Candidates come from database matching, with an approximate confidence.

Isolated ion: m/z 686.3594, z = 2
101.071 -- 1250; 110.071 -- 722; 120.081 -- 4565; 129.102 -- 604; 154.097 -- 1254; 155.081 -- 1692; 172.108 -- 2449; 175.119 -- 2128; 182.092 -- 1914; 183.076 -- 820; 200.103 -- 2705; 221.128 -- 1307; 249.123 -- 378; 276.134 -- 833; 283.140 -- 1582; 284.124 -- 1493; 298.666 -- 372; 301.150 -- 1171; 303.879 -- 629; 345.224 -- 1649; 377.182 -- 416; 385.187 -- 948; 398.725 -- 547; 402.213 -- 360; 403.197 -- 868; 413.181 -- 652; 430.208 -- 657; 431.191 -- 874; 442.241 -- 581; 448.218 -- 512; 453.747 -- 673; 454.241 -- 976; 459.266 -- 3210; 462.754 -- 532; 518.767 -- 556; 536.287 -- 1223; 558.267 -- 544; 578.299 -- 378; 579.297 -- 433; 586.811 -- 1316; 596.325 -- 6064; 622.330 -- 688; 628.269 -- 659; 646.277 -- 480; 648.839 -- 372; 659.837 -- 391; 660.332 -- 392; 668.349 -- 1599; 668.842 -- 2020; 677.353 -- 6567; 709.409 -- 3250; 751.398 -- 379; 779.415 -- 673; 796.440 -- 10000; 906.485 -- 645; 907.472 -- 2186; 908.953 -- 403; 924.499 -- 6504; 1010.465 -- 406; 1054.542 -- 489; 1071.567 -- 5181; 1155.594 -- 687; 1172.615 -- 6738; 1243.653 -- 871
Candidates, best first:
#1 QATFQSLHNGLR (prob. 99%)
Modified residues: none; Precursor mass error: -0.9 ppm; Matched intensity: 86%; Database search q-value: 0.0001; Species: Homo sapiens; Observed mass: 1370.704 Da; Order taken from the database: G10-L11
Peak identities: y1 at 175.119, y3 at 345.224, y4 at 459.266, y5 at 596.325, y6 at 709.409, y7 at 796.440, y7²⁺ at 398.725, y8 at 924.499, y8²⁺ at 462.754, y9 at 1071.567, y9²⁺ at 536.287, y10 at 1172.615, y10²⁺ at 586.811, y11 at 1243.653, y11²⁺ at 622.330, b2 at 200.103, b3 at 301.150, b4 at 448.218, y4-NH3 at 442.241, y5-NH3 at 579.297, y7-NH3 at 779.415, y8-H2O at 906.485, y8-NH3 at 907.472, y8-H2O²⁺ at 453.747, y8-NH3²⁺ at 454.241, y9-NH3 at 1054.542, y10-NH3 at 1155.594, y10-NH3²⁺ at 578.299, b2-H2O at 182.092, b2-NH3 at 183.076, b3-H2O at 283.140, b3-NH3 at 284.124, b4-H2O at 430.208, b4-NH3 at 431.191, b5-H2O at 558.267, b6-NH3 at 646.277, b9-NH3 at 1010.465, a1 at 101.071, a2 at 172.108, prec-H2O²⁺ at 677.353, internal TF-CO at 221.128, internal TF at 249.123, internal FQ at 276.134, internal TFQ at 377.182, H immonium at 110.071, F immonium at 120.081

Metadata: Origin (species): Homo sapiens. The sample: material: right atrium biopsy; clinical group: mitral valve regurgitation; fraction: 8. Digestion: trypsin. Instrument: Q Exactive (fragmentation by HCD).